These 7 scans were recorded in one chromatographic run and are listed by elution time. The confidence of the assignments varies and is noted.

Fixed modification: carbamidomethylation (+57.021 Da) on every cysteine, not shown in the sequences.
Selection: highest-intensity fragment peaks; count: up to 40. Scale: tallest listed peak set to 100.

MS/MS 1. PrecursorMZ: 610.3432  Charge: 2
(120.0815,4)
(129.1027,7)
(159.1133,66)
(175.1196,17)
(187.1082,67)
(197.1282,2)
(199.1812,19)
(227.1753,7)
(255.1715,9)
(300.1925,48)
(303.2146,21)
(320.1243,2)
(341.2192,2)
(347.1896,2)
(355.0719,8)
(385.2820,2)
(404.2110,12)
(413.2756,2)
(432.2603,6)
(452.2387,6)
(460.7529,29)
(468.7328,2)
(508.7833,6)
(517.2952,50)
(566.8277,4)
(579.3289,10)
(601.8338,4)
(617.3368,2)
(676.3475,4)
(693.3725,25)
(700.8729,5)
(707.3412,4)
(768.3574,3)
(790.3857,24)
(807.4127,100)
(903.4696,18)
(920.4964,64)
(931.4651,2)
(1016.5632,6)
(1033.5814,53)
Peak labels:
y1: 175.1196
y2: 303.2146
y3: 432.2603
y4: 579.3289
y5: 693.3725
y5++: 347.1896
y6: 807.4127
y6++: 404.2110
y7: 920.4964
y7++: 460.7529
y8: 1033.5814
y8++: 517.2952
y9++: 566.8277
b2: 187.1082
b3: 300.1925
b4: 413.2756
y5-NH3: 676.3475
y6-NH3: 790.3857
y7-NH3: 903.4696
y7-NH3++: 452.2387
y8-NH3: 1016.5632
y8-NH3++: 508.7833
a2: 159.1133
a4: 385.2820
precursor-NH3++: 601.8338
LI-CO internal: 199.1812
LI internal: 227.1753
LIN internal: 341.2192
imm. F: 120.0815
Call: SVLINNFEKR
ID confidence: very strong
Alternative assignments: none

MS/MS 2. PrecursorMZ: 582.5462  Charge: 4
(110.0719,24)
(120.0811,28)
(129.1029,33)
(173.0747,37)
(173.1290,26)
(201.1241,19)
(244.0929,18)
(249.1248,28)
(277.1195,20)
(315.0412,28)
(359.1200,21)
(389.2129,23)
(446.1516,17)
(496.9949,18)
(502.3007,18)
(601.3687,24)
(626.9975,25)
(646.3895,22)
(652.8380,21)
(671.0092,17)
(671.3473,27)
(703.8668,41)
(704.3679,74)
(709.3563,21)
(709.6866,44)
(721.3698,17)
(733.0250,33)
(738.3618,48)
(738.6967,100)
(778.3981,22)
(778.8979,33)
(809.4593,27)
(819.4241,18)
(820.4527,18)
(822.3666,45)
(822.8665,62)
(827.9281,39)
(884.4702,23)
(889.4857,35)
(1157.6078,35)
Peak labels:
y5: 646.3895
y6: 809.4593
y9: 1157.6078
y10++: 652.8380
y11++: 721.3698
y12++: 778.3981
y13++: 827.9281
y14++: 884.4702
y16+++: 671.0092
y17+++: 709.3563
y18+++: 738.3618
b2: 201.1241
y1-H2O: 129.1029
y13-NH3++: 819.4241
a2: 173.1290
DDQ internal: 359.1200
SDDQ internal: 446.1516
imm. H: 110.0719
imm. F: 120.0811
y16+++ 13C: 671.3473
y17+++ 13C: 709.6866
y18+++ 13C: 738.6967
y12++ 13C: 778.8979
Call: LSDDQIVNHFPNHYELTRK isolated at M+1
ID confidence: strong
Alternative assignments: none

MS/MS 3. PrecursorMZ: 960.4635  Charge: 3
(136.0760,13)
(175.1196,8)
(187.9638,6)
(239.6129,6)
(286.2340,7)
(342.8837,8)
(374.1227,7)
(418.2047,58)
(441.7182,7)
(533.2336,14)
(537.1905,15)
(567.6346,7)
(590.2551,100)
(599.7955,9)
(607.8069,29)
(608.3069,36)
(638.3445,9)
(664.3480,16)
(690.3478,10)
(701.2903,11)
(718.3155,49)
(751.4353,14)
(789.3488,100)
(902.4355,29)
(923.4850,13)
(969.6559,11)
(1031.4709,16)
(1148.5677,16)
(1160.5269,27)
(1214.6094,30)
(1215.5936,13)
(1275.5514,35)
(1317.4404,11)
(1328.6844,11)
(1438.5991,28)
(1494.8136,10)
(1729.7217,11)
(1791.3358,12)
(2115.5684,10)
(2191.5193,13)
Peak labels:
y1: 175.1196
y4: 418.2047
y5: 533.2336
y6: 590.2551
y7: 718.3155
y8: 789.3488
y9: 902.4355
y10: 1031.4709
y11: 1160.5269
y12: 1275.5514
y13: 1438.5991
b6: 638.3445
b7: 751.4353
b11: 1214.6094
b11++: 607.8069
b12++: 664.3480
y7-NH3: 701.2903
DEE internal: 374.1227
imm. Y: 136.0760
b11++ 13C: 608.3069
Call: SPPKEVLGNYEILYDEELAQGDGADR isolated at M+1
ID confidence: moderate
Alternative assignments: SPPKEVLGN[+0.9840]YEILYDEELAQGDGADR (very weak)

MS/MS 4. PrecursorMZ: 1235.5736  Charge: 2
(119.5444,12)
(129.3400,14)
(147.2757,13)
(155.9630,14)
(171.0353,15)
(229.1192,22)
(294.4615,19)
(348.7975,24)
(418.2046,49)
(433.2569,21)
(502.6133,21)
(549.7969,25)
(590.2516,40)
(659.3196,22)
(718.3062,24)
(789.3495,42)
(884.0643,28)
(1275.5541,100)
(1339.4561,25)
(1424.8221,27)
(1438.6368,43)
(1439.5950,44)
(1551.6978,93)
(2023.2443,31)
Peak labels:
y4: 418.2046
y6: 590.2516
y7: 718.3062
y8: 789.3495
y12: 1275.5541
y13: 1438.6368
y14: 1551.6978
b2: 229.1192
Call: EVLGNYEILYDEELAQGDGADR isolated at M+1
ID confidence: strong
Alternative assignments: none

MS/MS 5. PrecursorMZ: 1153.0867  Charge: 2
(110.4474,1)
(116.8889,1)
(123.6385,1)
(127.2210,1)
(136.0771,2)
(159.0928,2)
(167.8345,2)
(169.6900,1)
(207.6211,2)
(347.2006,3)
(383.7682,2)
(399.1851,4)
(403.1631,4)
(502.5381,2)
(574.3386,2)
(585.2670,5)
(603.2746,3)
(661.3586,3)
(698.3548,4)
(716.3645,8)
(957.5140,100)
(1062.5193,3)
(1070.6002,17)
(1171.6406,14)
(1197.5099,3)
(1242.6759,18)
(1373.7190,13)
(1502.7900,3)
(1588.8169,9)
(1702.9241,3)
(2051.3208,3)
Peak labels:
y3: 347.2006
y5: 574.3386
y6: 661.3586
y9: 957.5140
y10: 1070.6002
y11: 1171.6406
y12: 1242.6759
y13: 1373.7190
y15: 1588.8169
b5: 603.2746
b6: 716.3645
b4-H2O: 399.1851
b5-H2O: 585.2670
b6-H2O: 698.3548
SEW internal: 403.1631
imm. W: 159.0928
Call: TVSEWISQMATLPQASNLATR isolated at M+1
ID confidence: strong
Alternative assignments: none

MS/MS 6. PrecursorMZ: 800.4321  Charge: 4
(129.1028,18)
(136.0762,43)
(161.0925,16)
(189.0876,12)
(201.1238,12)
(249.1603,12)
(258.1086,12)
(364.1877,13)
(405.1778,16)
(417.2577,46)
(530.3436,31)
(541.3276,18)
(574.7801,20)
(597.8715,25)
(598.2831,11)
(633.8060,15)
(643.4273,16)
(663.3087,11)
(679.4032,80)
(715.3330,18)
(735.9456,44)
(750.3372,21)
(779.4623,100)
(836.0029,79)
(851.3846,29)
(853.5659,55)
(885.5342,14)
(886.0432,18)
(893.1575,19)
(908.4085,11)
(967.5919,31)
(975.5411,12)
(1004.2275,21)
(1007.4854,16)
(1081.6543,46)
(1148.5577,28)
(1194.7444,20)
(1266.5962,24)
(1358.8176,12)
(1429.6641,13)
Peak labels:
y4: 417.2577
y5: 530.3436
y6: 643.4273
y8: 853.5659
y10: 1081.6543
y10++: 541.3276
y11: 1194.7444
y11++: 597.8715
y12++: 679.4032
y13++: 735.9456
y14++: 779.4623
y15++: 836.0029
y16++: 885.5342
y24+++: 893.1575
y27+++: 1004.2275
b2: 189.0876
b11++: 598.2831
b12: 1266.5962
b12++: 633.8060
b13: 1429.6641
b13++: 715.3330
y1-H2O: 129.1028
b3-H2O: 258.1086
b4-H2O: 405.1778
a2: 161.0925
IS internal: 201.1238
SLY internal: 364.1877
imm. Y: 136.0762
y16++ 13C: 886.0432
Call: TSSFVSQSNKEAYVISLYINNPLLIGGRK
ID confidence: very strong
Alternative assignments: none

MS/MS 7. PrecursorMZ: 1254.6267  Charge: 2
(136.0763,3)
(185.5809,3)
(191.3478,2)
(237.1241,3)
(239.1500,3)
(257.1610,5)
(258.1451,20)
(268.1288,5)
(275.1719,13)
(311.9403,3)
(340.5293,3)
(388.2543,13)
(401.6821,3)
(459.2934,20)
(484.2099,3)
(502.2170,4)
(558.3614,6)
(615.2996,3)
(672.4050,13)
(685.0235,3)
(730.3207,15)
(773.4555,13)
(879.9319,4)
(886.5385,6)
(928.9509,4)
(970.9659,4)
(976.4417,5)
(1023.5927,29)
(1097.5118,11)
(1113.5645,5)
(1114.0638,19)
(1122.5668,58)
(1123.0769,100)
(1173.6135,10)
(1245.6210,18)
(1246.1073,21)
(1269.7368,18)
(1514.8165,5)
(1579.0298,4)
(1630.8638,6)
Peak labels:
y2: 275.1719
y3: 388.2543
y4: 459.2934
y5: 558.3614
y6: 672.4050
y7: 773.4555
y8: 886.5385
y9: 1023.5927
y11: 1269.7368
y13: 1514.8165
y20++: 1122.5668
y2-H2O: 257.1610
y2-NH3: 258.1451
y20-H2O++: 1113.5645
y20-NH3++: 1114.0638
a2: 237.1241
precursor-H2O++: 1245.6210
precursor-NH3++: 1246.1073
PSTSE internal: 502.2170
PSTSEL internal: 615.2996
imm. Y: 136.0763
y20++ 13C: 1123.0769
Call: YTPSTSELDNMFVHLTNVAIQK
ID confidence: very strong
Alternative assignments: none

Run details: Sample origin: Homo sapiens. The peptides come from proteins digested with trypsin. Fragmentation | HCD.